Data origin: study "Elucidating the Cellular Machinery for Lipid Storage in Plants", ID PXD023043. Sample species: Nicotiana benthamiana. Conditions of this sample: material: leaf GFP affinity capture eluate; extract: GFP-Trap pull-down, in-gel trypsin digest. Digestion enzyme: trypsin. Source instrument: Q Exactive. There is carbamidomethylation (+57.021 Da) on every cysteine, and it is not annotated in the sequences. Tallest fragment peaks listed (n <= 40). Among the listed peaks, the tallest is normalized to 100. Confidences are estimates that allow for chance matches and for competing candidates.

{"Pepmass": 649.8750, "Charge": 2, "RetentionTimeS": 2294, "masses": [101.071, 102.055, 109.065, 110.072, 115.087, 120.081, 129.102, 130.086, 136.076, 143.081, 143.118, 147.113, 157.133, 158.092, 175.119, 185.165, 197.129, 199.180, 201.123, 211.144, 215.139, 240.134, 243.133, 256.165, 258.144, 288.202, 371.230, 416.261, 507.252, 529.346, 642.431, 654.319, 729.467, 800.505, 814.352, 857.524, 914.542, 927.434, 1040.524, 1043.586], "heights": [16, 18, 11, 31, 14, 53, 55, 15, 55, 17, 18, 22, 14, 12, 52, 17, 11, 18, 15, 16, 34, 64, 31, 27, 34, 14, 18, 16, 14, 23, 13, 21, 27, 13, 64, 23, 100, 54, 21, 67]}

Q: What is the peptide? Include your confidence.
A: AALEGGASIIQLR, probability 99%

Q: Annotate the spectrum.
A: y(1) (175.12); y(2) (288.20); y(3) (416.26); y(4) (529.35); y(5) (642.43); y(6) (729.47); y(7) (800.51); y(8) (857.52); y(9) (914.54); y(10) (1043.59); b(2) (143.08); b(3) (256.17); y(1)-17 (158.09); a(2) (115.09); immonium Q (101.07); immonium E (102.06)
Another precursor seems to contribute: ASVIICFTSSGR [z=2] - b(3) (258.14); b(4) (371.23); y(5) (507.25); y(6) (654.32); y(7) (814.35); y(8) (927.43); y(9) (1040.52)